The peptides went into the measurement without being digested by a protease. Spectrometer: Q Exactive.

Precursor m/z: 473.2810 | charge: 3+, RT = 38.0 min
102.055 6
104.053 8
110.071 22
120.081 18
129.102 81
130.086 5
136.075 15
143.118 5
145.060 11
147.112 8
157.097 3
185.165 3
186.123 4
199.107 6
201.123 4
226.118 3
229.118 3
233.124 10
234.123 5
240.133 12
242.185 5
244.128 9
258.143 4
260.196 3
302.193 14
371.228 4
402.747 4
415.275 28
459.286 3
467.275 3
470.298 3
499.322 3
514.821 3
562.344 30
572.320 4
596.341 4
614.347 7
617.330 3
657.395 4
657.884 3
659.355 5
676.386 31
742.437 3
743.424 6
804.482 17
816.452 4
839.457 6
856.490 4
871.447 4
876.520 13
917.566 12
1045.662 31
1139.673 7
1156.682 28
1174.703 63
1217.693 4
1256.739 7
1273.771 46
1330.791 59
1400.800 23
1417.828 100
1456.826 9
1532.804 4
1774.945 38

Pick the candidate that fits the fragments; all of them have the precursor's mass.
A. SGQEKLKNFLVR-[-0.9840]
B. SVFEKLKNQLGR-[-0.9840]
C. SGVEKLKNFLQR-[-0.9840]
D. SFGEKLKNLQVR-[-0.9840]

The answer is C, SGVEKLKNFLQR-[-0.9840]. Count the b and y ions that match: 3 for A, 1 for B, 17 for C and 1 for D.

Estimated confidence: 99%
Ion assignments:
302.19 → y2
415.28 → y3
562.34 → y4
676.39 → y5
804.48 → y6
402.75 → y6^2+
917.57 → y7
459.29 → y7^2+
1045.66 → y8
1174.70 → y9
1273.77 → y10
1330.79 → y11
145.06 → b2
244.13 → b3
614.35 → b6
742.44 → b7
856.49 → b8
659.36 → y5-NH3
514.82 → y8-NH3^2+
1156.68 → y9-H2O
1256.74 → y10-NH3
226.12 → b3-H2O
596.34 → b6-H2O
839.46 → b8-NH3
467.28 → precursor-H2O^3+
1417.83 → precursor
129.10 → internal GV-CO
157.10 → internal GV
201.12 → internal VE-CO
229.12 → internal VE
240.13 → internal EK-H2O
242.19 → internal KL
258.14 → internal EK
371.23 → internal EKL
470.30 → internal VEKL
499.32 → internal EKLK
102.06 → imm E
120.08 → imm F